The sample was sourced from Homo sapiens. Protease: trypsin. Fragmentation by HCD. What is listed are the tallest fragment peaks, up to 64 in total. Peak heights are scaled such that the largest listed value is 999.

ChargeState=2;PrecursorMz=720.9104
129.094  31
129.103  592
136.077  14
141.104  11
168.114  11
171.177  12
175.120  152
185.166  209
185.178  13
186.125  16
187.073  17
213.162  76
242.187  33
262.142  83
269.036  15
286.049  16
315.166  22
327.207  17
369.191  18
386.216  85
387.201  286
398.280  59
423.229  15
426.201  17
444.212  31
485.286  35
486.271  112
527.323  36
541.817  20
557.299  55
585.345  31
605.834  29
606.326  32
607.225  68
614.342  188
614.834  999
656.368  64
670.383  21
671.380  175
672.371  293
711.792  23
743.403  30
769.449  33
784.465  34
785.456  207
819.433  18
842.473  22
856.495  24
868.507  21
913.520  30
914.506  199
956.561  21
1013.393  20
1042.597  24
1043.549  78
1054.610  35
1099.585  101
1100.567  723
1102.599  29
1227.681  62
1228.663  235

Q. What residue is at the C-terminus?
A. Arginine (R)

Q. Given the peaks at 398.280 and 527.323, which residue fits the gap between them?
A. Gap of 129.043 observed, consistent with residue mass 129.043 for glutamate (E).

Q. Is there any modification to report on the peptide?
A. Yes - deamidation on N12.

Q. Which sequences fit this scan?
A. VIKGEEISVVPN[+0.9840]R
Estimated probability: 99%
Other contenders: none in contention

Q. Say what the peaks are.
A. 614.834 is y11++; 1100.567 is y10; 672.371 is y6; 387.201 is y3; 1228.663 is y11; 185.166 is a2; 785.456 is y7; 914.506 is y8; 671.380 is y12++; 175.120 is y1; 486.271 is y4; 1043.549 is y9; 213.162 is b2; 656.368 is b6; 398.280 is b4; 527.323 is b5; 1054.610 is b10; 242.187 is internal IK; 769.449 is b7; 606.326 is y11-NH3++; 444.212 is internal KGEE; 585.345 is y5; 605.834 is y11-H2O++; 856.495 is b8; 369.191 is y3-H2O; 187.073 is internal GE; 186.125 is internal KG

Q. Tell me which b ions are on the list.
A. b2, b4, b5, b6, b7, b8 and b10.